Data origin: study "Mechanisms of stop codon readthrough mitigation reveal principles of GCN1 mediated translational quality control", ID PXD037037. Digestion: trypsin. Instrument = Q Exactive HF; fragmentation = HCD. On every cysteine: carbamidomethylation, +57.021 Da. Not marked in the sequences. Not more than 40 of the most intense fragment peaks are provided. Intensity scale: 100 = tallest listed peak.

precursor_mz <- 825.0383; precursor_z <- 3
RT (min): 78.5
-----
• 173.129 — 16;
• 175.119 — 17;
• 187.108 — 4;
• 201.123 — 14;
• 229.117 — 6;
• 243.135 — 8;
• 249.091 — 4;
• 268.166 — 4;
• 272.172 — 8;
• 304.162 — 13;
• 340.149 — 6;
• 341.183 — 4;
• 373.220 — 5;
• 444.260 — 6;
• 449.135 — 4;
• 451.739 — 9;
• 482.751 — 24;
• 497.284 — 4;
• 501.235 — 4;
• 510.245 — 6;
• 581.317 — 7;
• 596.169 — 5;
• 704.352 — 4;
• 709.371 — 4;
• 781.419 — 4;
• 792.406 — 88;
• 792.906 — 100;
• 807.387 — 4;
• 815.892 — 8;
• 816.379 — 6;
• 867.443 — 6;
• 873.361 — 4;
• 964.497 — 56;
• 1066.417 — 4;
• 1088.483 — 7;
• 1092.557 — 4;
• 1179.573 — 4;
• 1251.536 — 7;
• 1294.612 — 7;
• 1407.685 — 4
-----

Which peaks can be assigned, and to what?
* 175.12 = y1
* 272.17 = y2
* 373.22 = y3
* 444.26 = y4
* 581.32 = y5
* 709.37 = y6
* 867.44 = y8
* 964.50 = y9
* 482.75 = y9++
* 1092.56 = y10
* 1294.61 = y12
* 704.35 = y13++
* 449.14 = b4
* 596.17 = b5
* 1066.42 = b9
* 792.41 = y7-H2O
* 873.36 = b8-CH4SO
* 249.09 = a2
* 201.12 = int(VE-CO)
* 229.12 = int(VE)
* 243.14 = int(EI)

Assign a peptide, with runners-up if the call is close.
M[Oxidation]EDGM[Oxidation]VEIELDSQPGTQHATPR (very strong)

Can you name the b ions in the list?
b4, b5 and b9.